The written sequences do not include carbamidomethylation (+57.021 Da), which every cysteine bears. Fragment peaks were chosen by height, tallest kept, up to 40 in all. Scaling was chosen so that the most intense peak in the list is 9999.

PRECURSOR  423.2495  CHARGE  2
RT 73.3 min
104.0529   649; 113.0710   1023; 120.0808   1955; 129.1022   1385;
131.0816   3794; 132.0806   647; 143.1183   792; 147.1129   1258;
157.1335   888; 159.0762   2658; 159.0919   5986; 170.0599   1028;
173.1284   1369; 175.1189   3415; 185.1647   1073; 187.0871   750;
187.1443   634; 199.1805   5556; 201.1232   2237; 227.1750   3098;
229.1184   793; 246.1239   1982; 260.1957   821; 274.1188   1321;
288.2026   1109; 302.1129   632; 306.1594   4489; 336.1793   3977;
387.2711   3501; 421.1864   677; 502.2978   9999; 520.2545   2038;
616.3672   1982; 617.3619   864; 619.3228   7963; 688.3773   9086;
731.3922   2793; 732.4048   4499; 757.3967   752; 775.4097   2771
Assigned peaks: 175.12 (y1); 306.16 (y2); 421.19 (y3); 520.25 (y4); 619.32 (y5); 732.40 (y6); 227.18 (b2); 199.18 (a2); 104.05 (imm(M))
Proposed sequence: ILVVDMR (prob. 99%)
Precursor error: +0.5 ppm
Explained intensity: 32%
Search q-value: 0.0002
Residues whose order the peaks leave open: none
Further peaks fit a co-eluting peptide: ASWDVLR [z=2] - 159.08 (b2); 288.20 (y2); 387.27 (y3); 502.30 (y4); 688.38 (y5); 775.41 (y6)

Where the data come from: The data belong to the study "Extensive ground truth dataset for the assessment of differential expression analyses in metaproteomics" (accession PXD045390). Peptides were generated by digestion with trypsin. Fragmentation was carried out by HCD, with Orbitrap Exploris 480 as the instrument.